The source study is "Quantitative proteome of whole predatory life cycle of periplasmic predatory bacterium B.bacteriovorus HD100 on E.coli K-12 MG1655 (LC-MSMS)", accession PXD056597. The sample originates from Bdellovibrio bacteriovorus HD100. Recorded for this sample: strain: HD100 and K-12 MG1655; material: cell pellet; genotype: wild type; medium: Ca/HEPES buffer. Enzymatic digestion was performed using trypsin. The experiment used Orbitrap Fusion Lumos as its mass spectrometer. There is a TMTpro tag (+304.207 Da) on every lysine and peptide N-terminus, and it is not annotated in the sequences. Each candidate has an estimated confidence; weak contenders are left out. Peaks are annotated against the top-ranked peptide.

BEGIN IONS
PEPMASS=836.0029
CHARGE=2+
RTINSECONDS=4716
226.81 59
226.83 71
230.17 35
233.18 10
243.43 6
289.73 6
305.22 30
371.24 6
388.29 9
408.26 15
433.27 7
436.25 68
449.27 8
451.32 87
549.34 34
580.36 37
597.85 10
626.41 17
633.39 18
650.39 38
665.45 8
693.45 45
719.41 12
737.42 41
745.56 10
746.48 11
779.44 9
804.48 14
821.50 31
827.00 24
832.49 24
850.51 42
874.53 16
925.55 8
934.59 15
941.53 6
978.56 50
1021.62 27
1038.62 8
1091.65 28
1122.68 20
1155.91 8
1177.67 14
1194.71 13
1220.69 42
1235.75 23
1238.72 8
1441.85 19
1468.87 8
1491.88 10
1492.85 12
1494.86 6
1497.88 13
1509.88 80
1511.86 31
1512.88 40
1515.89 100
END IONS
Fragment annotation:
* 451.32 = y1
* 436.25 = b1
* 978.56 = b6
* 693.45 = y3
* 850.51 = b5
* 1220.69 = b8
* 737.42 = b4
* 650.39 = b3
* 580.36 = y2
* 549.34 = b2
* 821.50 = y4
* 305.22 = cleaved tag
* 1091.65 = b7
* 1021.62 = y6
* 827.00 = precursor-H2O^2
* 832.49 = b5-H2O
* 1235.75 = y8
* 1122.68 = y7
* 934.59 = y5
* 408.26 = a1
* 804.48 = y4-NH3
* 719.41 = b4-H2O
Ranked matches:
#1 MLTSLQLEK	very strong
Formula: C62[13C]14H133N13[15N]4O21S
Theoretical neutral mass: 1669.9934 Da
Matched intensity: 52%
Bonds covered: 8 of 8
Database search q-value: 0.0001